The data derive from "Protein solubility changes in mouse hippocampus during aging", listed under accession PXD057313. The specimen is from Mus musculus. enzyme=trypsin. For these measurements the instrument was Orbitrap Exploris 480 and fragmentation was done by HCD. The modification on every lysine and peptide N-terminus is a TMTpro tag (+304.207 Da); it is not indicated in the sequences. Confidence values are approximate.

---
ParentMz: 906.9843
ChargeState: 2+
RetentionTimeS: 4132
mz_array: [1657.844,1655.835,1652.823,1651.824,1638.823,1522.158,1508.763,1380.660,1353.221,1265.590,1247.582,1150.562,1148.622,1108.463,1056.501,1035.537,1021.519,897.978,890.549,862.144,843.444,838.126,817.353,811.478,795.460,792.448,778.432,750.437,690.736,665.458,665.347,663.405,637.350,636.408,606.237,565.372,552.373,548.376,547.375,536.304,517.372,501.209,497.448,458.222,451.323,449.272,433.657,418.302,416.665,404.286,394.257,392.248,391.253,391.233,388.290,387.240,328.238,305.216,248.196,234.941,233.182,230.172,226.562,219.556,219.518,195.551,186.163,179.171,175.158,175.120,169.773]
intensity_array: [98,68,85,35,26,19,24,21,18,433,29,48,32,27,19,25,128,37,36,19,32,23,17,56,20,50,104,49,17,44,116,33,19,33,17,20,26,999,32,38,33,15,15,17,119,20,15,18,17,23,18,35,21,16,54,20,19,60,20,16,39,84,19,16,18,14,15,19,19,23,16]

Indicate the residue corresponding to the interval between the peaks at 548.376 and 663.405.
For a gap of 115.029, the match is aspartate (D), with residue mass 115.027.

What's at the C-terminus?
Lysine, written K.

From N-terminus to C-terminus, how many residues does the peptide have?
11 residues in total.

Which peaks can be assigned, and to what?
ion	m/z
tag ion	305.216
b(1)+	392.248
b(2)+	449.272
y(1)+	451.323
b(3)+	536.304
y(2)+	548.376
a(4)+	637.350
y(3)+	663.405
b(4)+	665.347
a(5)+	750.437
b(5)+	778.432
y(4)+	792.448
p-H2O++	897.978
b(7)+	1021.519
y(6)+	1035.537
y(7)+	1148.622
b(8)+	1150.562
b(9)-H2O+	1247.582
b(9)+	1265.590

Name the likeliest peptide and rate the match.
SGSELQDEDPK (prob. 99%)

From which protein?
Rho guanine nucleotide exchange factor 10 (Arhgef10, Q8C033), residues 1210 to 1220.